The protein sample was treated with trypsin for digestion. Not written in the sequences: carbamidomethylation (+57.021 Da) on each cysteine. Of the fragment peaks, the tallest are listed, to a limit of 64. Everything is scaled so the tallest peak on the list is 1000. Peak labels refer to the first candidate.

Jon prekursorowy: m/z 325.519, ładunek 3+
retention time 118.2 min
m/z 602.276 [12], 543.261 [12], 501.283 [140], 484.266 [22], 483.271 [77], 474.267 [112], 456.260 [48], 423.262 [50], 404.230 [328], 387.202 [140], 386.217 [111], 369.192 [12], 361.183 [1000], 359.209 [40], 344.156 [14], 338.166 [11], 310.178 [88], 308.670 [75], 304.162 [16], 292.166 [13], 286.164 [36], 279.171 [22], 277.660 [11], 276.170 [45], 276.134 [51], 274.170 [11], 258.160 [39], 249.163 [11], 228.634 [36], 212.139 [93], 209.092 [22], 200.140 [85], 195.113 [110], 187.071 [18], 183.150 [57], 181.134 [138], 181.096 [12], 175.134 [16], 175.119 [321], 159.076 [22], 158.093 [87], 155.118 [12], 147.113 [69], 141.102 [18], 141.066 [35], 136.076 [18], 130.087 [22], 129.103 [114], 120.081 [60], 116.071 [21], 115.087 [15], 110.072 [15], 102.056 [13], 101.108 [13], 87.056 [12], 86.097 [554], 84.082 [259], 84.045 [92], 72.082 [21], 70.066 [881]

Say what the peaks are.
175.119 [y(1)], 304.162 [y(2)], 361.183 [y(3)], 181.096 [y(3)^2], 474.267 [y(4)], 286.164 [y(5)^2], 276.170 [b(2)], 404.230 [b(3)], 501.283 [b(4)], 158.093 [y(1)-NH3], 344.156 [y(3)-NH3], 456.260 [y(4)-H2O], 228.634 [y(4)-H2O^2], 258.160 [b(2)-H2O], 386.217 [b(3)-H2O], 387.202 [b(3)-NH3], 483.271 [b(4)-H2O], 101.108 [a(1)], 159.076 [internal GE-CO], 187.071 [internal GE], 276.134 [internal FQ], 70.066 [immonium P], 84.045 [immonium E-H2O], 84.082 [immonium K-NH3], 86.097 [immonium L/I], 102.056 [immonium E], 120.081 [immonium F]

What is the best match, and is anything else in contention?
- KFQPLGER, probability 99%

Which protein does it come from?
Co-chaperonin GroES (groES, P0A0R3, Helicobacter pylori), residues 2 to 9.